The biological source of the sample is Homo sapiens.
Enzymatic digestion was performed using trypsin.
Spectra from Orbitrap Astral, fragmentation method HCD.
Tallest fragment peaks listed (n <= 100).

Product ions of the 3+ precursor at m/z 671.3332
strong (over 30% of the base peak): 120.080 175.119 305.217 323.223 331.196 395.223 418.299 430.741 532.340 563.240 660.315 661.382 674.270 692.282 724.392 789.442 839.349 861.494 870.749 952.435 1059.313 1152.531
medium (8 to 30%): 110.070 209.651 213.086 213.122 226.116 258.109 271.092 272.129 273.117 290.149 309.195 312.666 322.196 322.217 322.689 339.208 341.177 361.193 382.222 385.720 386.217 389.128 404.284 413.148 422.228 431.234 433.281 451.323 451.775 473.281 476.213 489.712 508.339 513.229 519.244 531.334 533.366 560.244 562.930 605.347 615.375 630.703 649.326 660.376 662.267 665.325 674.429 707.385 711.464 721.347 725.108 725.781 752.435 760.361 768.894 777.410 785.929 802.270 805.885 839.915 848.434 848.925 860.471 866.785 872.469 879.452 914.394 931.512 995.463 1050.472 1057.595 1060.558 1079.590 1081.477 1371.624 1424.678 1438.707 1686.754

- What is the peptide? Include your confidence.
  * (tmtpro)-LNEQAAELFESGEDR (99%)

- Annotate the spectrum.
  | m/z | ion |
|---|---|
| 120.080 | immonium F |
| 175.119 | y1 |
| 273.117 | y2-17 |
| 290.149 | y2 |
| 389.128 | int SGED |
| 418.299 | b1 |
| 476.213 | y4 |
| 519.244 | int ELFE |
| 532.340 | b2 |
| 563.240 | y5 |
| 661.382 | b3 |
| 665.325 | prec-18^3 |
| 674.270 | y6-18 |
| 692.282 | y6 |
| 789.442 | b4 |
| 839.349 | y7 |
| 860.471 | b5 |
| 931.512 | b6 |
| 952.435 | y8 |
| 1060.558 | b7 |
| 1081.477 | y9 |

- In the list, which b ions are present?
  b1, b2, b3, b4, b5, b6 and b7.